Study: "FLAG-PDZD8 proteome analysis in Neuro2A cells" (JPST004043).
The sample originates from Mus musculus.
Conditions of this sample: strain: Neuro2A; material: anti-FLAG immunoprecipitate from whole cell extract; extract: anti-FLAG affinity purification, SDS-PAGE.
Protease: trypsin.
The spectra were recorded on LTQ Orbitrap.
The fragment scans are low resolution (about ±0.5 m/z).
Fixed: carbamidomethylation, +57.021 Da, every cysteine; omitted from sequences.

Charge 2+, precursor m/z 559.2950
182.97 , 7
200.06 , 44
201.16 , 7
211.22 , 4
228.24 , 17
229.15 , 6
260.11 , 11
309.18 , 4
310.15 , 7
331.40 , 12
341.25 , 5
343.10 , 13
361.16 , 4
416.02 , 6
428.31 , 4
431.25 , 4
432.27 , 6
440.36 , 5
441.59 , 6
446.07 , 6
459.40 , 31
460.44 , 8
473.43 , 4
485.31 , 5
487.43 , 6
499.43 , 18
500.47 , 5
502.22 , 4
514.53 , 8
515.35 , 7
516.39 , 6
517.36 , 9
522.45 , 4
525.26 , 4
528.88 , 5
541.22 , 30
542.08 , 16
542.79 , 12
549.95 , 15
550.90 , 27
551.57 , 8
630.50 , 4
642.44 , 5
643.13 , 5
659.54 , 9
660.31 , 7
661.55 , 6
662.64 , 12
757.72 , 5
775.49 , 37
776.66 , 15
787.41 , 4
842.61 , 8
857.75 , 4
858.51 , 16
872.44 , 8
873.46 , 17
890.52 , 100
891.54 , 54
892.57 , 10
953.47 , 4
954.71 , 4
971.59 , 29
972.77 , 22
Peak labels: 459.40 (y4) | 775.49 (y7 +NSD) | 890.52 (y8 +D) | 228.24 (b2 +NI) | 343.10 (b3 +D) | 787.41 (b7) | 858.51 (b8 +A) | 971.59 (b9 +I) | 872.44 (y8-H2O) | 873.46 (y8-NH3) | 211.22 (b2-NH3) | 440.36 (b4-NH3) | 953.47 (b9-H2O) | 200.06 (a2) | 331.40 (y3 or y6²⁺) | 460.44 (y4 iso1) | 776.66 (y7 iso1) | 891.54 (y8 iso1) | 972.77 (b9 iso1)
ID: NIDNSDKAIK (almost certain)
Mods: none; Elemental formula: C46H80N14O18; Organism: Mus musculus; Order taken from the database: N1-I2, N4-D6